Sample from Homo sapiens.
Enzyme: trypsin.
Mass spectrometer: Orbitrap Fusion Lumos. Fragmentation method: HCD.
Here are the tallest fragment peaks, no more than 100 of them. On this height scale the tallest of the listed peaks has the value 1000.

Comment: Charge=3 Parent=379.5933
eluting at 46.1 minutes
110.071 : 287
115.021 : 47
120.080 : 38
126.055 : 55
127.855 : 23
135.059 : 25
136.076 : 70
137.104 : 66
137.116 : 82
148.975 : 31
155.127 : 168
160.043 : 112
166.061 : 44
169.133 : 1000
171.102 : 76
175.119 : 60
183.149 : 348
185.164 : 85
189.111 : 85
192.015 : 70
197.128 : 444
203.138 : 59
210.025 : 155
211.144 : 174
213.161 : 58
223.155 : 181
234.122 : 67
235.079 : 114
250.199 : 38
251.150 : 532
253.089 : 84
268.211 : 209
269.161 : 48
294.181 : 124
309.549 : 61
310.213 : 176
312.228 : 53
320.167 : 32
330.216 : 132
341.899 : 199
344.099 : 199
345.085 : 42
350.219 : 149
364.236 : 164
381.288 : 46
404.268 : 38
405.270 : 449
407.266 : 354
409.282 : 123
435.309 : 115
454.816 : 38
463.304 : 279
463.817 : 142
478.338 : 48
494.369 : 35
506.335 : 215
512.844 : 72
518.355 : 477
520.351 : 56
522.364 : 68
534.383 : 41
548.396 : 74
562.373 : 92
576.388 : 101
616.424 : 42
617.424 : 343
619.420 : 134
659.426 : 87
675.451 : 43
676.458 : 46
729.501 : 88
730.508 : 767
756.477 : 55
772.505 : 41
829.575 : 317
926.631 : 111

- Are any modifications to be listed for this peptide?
  Yes - a heavy SILAC label on K10.

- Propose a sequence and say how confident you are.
  LPPVLVLHLK(+8.01)
Confidence in the match: 99%

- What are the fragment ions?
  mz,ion
155.127,y1
268.211,y2
405.270,y3
203.138,y3++
518.355,y4
617.424,y5
730.508,y6
829.575,y7
926.631,y8
463.817,y8++
309.549,y8+++
341.899,y9+++
211.144,b2
407.266,b4
520.351,b5
619.420,b6
137.116,y1-H2O
250.199,y2-H2O
183.149,a2
294.181,internal PPV
310.213,internal PVL
312.228,internal VLV
350.219,internal VLH
364.236,internal LHL
409.282,internal PVLV
463.304,internal LVLH
506.335,internal PPVLV
522.364,internal PVLVL
659.426,internal PVLVLH
110.071,imm(H)